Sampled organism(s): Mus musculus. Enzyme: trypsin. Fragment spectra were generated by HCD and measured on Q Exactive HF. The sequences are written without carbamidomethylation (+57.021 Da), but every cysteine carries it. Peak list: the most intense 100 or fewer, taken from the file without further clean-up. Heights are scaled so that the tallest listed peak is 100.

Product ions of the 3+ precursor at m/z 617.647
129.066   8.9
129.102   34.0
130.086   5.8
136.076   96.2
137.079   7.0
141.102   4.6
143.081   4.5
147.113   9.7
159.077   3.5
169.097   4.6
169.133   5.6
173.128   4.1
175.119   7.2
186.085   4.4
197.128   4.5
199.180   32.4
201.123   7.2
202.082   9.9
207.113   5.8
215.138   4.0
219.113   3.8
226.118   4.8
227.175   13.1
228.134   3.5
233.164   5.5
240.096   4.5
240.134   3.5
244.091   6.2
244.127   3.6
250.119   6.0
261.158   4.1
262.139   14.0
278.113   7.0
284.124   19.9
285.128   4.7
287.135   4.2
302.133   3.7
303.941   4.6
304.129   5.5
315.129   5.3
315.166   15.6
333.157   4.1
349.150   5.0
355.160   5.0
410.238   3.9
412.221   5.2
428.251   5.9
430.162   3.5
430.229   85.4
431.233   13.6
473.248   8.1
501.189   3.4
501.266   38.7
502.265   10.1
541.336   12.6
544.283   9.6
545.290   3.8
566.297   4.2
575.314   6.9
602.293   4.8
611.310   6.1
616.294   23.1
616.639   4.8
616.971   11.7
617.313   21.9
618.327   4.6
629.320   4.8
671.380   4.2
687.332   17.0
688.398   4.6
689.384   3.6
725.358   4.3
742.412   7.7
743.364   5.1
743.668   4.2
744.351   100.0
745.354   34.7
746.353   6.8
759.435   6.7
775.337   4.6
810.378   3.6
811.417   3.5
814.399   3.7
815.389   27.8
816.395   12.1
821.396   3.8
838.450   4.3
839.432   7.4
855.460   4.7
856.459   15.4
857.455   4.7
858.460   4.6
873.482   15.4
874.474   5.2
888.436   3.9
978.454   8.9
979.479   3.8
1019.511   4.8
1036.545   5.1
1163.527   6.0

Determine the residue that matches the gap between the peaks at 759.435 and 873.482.
The separation is 114.047, consistent with asparagine (N) at residue mass 114.043.

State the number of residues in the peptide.
18 amino acid residues.

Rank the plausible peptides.
1. LLSNLFANYAGADAPADK 99%

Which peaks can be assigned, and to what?
147.113 is y1, 262.139 is y2, 430.229 is y4, 501.266 is y5, 687.332 is y7, 744.351 is y8, 815.389 is y9, 978.454 is y10, 1163.527 is y12, 227.175 is b2, 428.251 is b4, 541.336 is b5, 688.398 is b6, 759.435 is b7, 873.482 is b8, 1036.545 is b9, 129.102 is y1-H2O, 130.086 is y1-NH3, 244.127 is y2-H2O, 315.166 is y3-H2O, 412.221 is y4-H2O, 410.238 is b4-H2O, 671.380 is b6-NH3, 742.412 is b7-NH3, 856.459 is b8-NH3, 1019.511 is b9-NH3, 199.180 is a2, 129.066 is internal AG, 141.102 is internal AP-CO, 169.097 is internal AP, 173.128 is internal LS-CO, 186.085 is internal AN, 201.123 is internal LS, 202.082 is internal SN, 219.113 is internal FA, 228.134 is internal NL, 233.164 is internal LF-CO, 240.134 is internal APA, 244.091 is internal GAD, 250.119 is internal NY-CO, 261.158 is internal LF, 278.113 is internal NY, 284.124 is internal DAP, 315.129 is internal AGAD, 333.157 is internal FAN, 349.150 is internal ANY, 355.160 is internal ADAP, 136.076 is Y immonium, 137.079 is Y immonium isotope, 285.128 is internal DAP isotope, 431.233 is y4 isotope, 502.265 is y5 isotope, 745.354 is y8 isotope, 746.353 is y8 2nd isotope, 816.395 is y9 isotope, 857.455 is b8-NH3 isotope, 858.460 is b8-NH3 2nd isotope